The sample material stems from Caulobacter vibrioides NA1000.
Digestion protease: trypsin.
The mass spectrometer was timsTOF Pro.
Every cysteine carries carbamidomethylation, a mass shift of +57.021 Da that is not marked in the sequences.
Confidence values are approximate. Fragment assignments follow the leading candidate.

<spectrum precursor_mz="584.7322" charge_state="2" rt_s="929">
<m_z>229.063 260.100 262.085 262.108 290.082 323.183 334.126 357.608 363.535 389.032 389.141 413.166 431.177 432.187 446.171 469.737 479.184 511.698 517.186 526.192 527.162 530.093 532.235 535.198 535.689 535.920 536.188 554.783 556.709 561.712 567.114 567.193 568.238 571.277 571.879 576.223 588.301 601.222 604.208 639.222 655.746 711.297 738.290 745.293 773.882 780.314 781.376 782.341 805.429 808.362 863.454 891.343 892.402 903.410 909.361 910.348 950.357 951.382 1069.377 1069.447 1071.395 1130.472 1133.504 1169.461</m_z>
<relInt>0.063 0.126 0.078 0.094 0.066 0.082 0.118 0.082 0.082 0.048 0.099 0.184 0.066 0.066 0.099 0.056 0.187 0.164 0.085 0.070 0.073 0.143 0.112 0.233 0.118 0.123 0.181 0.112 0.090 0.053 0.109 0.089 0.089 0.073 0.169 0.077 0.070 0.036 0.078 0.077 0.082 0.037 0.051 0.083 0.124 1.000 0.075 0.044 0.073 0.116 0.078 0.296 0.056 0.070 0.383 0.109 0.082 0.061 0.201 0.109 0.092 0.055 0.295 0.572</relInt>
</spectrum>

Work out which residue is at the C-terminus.
Glutamate, written E.

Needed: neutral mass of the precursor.
Neutral mass: 1167.450 Da; formula: (m/z − 1.00728) × 2.

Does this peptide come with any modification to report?
No, none to report.

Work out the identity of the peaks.
334.126 y3 | 431.177 y4 | 568.238 y5 | 780.314 y7 | 909.361 y8 | 1069.377 y9 | 535.198 y9^2+ | 389.141 b3 | 601.222 b5 | 738.290 b6 | 950.357 b8 | 413.166 y4-H2O | 891.343 y8-H2O | 446.171 y8-H2O^2+ | 526.192 y9-H2O^2+ | 576.223 prec-NH3^2+

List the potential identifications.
{"VCEPDHPDAE": 0.99}

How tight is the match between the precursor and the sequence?
Theory gives m/z 584.7324; the error is then -0.3 ppm.

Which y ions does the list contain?
y3, y4, y5, y7, y8 and y9.